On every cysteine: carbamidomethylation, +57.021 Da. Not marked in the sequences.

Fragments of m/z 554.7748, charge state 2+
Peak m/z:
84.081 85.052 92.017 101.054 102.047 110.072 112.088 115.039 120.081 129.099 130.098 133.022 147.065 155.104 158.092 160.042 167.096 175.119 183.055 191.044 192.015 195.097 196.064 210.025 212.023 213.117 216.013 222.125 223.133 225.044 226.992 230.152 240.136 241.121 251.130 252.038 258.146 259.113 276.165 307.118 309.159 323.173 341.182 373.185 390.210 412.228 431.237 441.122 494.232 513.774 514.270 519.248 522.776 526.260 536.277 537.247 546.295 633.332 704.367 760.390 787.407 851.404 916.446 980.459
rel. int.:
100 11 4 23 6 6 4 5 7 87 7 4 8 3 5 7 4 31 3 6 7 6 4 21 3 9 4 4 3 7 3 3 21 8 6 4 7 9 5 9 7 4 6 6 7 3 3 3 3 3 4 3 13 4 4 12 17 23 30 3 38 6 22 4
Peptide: KEM(+15.99)ASGVNTR
Estimated confidence: 0.99
Formula: C43H77N15O17S
Calculated monoisotopic mass: 1107.5343 Da
Mass error: +0.7 ppm
Matched intensity: 51%
Bonds covered: 8 of 9
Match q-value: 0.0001
Protein: V-type proton ATPase 116 kDa subunit a 1 (Atp6v0a1, Q9Z1G4)
Residues: 262-271
Measured neutral mass: 1107.535 Da
Fragment matches:
  175.12 y1 +R
  276.17 y2 +T
  390.21 y3 +N
  546.30 y5 +GV
  633.33 y6 +S
  704.37 y7 +A
  851.40 y8 +M(+15.99)
  980.46 y9 +E
  258.15 b2 +KE
  158.09 y1-17
  373.19 y3-17
  787.41 y8-64
  916.45 y9-64
  240.14 b2-18
  241.12 b2-17
  341.18 b3-64
  230.15 a2
  522.78 p-64^2
  84.08 Imm-K-17
  112.09 Imm-R-17

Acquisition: The sample under study is from Mus musculus. Conditions of this sample: strain: C57BL/6J; material: brain extracellular vesicles. Digestion was done with trypsin. For these measurements the instrument was Q Exactive HF.